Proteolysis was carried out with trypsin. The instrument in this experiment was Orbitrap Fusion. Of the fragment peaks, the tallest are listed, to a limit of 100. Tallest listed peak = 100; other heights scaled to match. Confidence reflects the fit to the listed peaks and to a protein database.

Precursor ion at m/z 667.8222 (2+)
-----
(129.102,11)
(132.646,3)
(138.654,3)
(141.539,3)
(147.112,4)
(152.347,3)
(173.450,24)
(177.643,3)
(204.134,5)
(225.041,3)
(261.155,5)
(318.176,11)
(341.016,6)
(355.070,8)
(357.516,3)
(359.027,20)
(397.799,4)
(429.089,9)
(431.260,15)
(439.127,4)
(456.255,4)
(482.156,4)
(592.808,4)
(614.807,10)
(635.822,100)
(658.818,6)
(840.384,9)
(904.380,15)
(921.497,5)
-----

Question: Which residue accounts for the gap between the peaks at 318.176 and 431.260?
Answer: Observed difference: 113.084. Matching residue: leucine or isoleucine (L/I). Residue mass: 113.084.

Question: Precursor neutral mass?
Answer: The expression (m/z − 1.00728) × 2 evaluates to 1333.630 Da.

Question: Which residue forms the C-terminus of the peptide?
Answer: Lysine, written K.

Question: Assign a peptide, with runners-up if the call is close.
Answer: GRIEGM[+15.9949]EDIGGGK
Probability correct: 99%

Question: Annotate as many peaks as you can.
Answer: 147.112 = y1 | 204.134 = y2 | 261.155 = y3 | 318.176 = y4 | 431.260 = y5 | 456.255 = b4 | 904.380 = b8 | 129.102 = y1-H2O | 840.384 = b8-CH4SO | 635.822 = prec-CH4SO 2+ | 658.818 = prec-H2O 2+

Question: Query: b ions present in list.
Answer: b4 and b8.

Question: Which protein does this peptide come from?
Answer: Elongation factor G (fusA, A0A3E2VS62, Enterocloster citroniae), residues 641 to 653 (shared; other genes: 1).

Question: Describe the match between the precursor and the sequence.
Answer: The m/z calculates to 667.8221, so the error is +0.2 ppm.